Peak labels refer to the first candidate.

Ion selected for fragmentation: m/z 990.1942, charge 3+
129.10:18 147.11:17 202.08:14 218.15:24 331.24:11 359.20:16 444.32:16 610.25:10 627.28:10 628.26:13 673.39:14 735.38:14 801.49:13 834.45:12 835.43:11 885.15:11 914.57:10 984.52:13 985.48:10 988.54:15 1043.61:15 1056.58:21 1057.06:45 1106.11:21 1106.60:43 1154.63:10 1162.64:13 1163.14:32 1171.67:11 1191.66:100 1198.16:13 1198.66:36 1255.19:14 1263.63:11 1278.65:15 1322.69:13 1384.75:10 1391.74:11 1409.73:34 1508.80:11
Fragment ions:
129.10	y1-18
147.11	y1
202.08	b2
218.15	y2
331.24	y3
444.32	y4
627.28	b7-18
628.26	b7-17
673.39	y6
801.49	y7
914.57	y8
984.52	p-17^3
1043.61	y9
1056.58	y18^2
1106.11	y19^2
1154.63	y10-17
1162.64	y20^2
1163.14	y20^2 M+1
1171.67	y10
1198.16	y21^2
1278.65	b13
1391.74	b14
Rank 1: SNDGSLAIVHNGIIENYQELKNDLLAK - 99%
Modifications: none; Elemental formula: C129H210N36O44; Precursor mass error: +10.3 ppm; Share of listed intensity explained: 45%; Bond coverage: 16 of 26; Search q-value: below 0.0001; Protein match: Glutamine--fructose-6-phosphate aminotransferase [isomerizing] (glmS, Q726F2); Protein positions: 91-117; Species: Nitratidesulfovibrio vulgaris; Neutral mass: 2967.561 Da
Likely also present: AIASEVSMPFIVYNVPSR, charge 2, m/z 990.53; its peaks: y3 359.20, y6 735.38, y7 834.45, y10 1191.66, y12 1409.73, y13 1508.80

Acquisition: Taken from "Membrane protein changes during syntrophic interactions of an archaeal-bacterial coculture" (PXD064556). Species listed for the study: Nitratidesulfovibrio vulgaris str. Hildenborough and Methanococcus maripaludis S2. The study examines how membrane proteins change when the methanogenic archaeon Methanococcus maripaludis grows in syntrophic coculture with the bacterium Desulfovibrio vulgaris. Monocultures of each partner and cocultures were grown anaerobically in CCMA medium to stationary phase, in 5 biological replicates each, and analysed by label-free proteomics. The sample: material: whole cells; medium: CCMA medium, anaerobic, 37 °C; time: stationary phase. The proteins had been digested by trypsin. Acquisition: HCD on Orbitrap Exploris 480.